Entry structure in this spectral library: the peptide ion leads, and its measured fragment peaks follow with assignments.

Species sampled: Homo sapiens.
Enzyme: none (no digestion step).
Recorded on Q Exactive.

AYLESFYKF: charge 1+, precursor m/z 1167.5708
84.045 21 E-H2O immonium
84.081 252 K-NH3 immonium
86.097 260 L/I immonium
91.054 17
101.108 16 K immonium
102.055 18 E immonium
110.072 38
120.081 183 F immonium
129.102 999
136.075 502 Y immonium
147.113 17
166.085 13 y1
199.071 40
207.112 285 a2
213.087 12
215.139 33
217.081 31
235.107 559 b2
243.133 214
247.143 39
249.159 73
261.122 14
270.108 25
275.138 37
277.119 29
277.154 143
283.143 87
288.135 77
292.164 305
293.115 12
294.181 272 y2
300.133 20
303.169 37
304.129 41
306.145 30
309.158 43
310.173 12
311.138 29
312.155 125 int. LES-H2O
318.145 13
322.139 20
323.207 14
325.154 23
328.127 16
330.165 122 int. LES
337.154 104
346.139 110 int. ESF-H2O
348.191 207 b3
353.148 62
361.176 21
364.149 80 int. ESF
380.160 23 int. SFY-H2O
382.175 45
383.190 20
390.204 16
398.170 73 int. SFY
401.207 14
405.175 14
406.198 56 int. YLE
414.201 16
417.175 29
417.213 30
423.199 28
431.227 29
432.215 13
433.169 31
439.233 16 y3-H2O
441.213 12
449.234 55
451.195 175
457.245 81 y3
459.222 42 b4-H2O
466.236 18
469.207 31
475.219 19
477.234 85 b4
493.229 19 int. YLES
499.219 18
509.201 19
518.257 17
519.243 24
536.274 31
546.255 67 b5-H2O
564.274 91
577.265 14
579.281 50
580.235 31
595.274 21
598.249 21
604.313 27 y4
612.305 14
648.303 19
665.325 22
666.311 27
683.334 14 a6
691.344 52 y5
693.324 36 b6-H2O
711.332 23 b6
820.384 14 y6
829.483 22
Estimated confidence: 99%